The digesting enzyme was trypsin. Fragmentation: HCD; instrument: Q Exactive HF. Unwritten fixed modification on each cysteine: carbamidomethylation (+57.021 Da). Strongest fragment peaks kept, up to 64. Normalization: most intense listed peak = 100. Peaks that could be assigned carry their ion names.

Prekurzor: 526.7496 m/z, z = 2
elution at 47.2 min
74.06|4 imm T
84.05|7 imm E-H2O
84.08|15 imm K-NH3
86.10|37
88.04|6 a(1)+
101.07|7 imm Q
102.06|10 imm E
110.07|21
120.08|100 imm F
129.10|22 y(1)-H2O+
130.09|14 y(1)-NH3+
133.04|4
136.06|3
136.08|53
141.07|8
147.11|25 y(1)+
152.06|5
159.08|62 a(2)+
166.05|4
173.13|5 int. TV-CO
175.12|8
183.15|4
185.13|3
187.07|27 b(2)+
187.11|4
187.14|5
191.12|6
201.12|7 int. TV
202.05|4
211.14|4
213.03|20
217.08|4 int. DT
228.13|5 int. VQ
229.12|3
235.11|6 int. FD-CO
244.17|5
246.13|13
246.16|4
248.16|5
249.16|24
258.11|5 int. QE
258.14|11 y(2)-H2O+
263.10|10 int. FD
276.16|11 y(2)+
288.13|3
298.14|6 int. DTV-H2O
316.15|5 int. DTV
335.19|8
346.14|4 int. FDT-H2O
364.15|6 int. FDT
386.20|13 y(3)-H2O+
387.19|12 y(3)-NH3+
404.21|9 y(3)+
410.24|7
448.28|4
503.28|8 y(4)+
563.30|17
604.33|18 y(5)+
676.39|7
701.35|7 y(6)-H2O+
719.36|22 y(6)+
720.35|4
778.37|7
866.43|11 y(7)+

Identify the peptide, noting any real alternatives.
1) DAFDTVQEK [high, 99%]

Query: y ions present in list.
y1, y2, y3, y4, y5, y6 and y7.

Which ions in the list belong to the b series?
b2.

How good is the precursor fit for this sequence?
Theory gives m/z 526.7484; the error is then +2.3 ppm.

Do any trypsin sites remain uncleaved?
No site was missed.